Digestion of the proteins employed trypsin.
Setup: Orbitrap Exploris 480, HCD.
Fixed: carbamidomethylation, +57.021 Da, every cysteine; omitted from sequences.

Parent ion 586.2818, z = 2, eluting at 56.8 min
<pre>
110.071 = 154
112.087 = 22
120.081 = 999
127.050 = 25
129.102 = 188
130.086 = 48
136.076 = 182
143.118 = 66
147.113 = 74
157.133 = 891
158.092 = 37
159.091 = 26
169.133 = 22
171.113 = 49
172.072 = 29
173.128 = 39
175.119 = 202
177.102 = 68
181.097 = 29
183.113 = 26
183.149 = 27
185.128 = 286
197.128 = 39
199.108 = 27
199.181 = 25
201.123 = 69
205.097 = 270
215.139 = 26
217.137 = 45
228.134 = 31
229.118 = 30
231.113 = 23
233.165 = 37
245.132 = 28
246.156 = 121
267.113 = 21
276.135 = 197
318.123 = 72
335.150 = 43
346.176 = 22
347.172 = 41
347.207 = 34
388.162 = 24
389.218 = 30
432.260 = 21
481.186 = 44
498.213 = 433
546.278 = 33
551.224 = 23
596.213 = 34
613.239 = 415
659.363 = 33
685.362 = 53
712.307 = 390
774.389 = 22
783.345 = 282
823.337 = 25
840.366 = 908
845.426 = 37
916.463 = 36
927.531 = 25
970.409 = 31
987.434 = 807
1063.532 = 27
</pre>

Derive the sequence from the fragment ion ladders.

The 2+ precursor ion, m/z 586.2818, has neutral mass 1170.549 Da.

The y series is read from the C-terminus and starts from water plus a proton (19.018):
y1 175.119: +156.101 = R
y2 335.150: +160.031 = C(+57.02)
y3 498.213: +163.063 = Y
y4 613.239: +115.026 = D
y5 712.307: +99.068 = V
y6 783.345: +71.038 = A
y7 840.366: +57.021 = G
y8 987.434: +147.068 = F
The gap from the last y ion to the whole peptide (MH+) is 184.12, which corresponds to a gap (could be A + L/I, in either order)

Start at 1.007 (a proton) and follow the b series from the N-terminus:
b2 185.128: +184.121 = a gap (could be A + L/I, in either order)
b4 389.218: +204.090 = a gap (could be F + G, in either order)

What the steps support is [gap 184.121]FGAVDYCR; they leave the rest open.

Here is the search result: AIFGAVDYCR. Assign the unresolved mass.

AI weighs 184.121, for the gap of 184.121.
The peptide's calculated mass is 1170.549 Da.

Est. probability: 99%
Peak labels:
mz,ion
112.087,imm. R-NH3
120.081,imm. F
136.076,imm. Y
143.118,int AV-CO
157.133,a_2
158.092,y_1-NH3
171.113,int AV
175.119,y_1
177.102,int FG-CO
185.128,b_2
205.097,int FG
228.134,int GAV
276.135,int FGA
318.123,y_2-NH3
335.150,y_2
389.218,b_4
481.186,y_3-NH3
498.213,y_3
596.213,y_4-NH3
613.239,y_4
712.307,y_5
783.345,y_6
823.337,y_7-NH3
840.366,y_7
970.409,y_8-NH3
987.434,y_8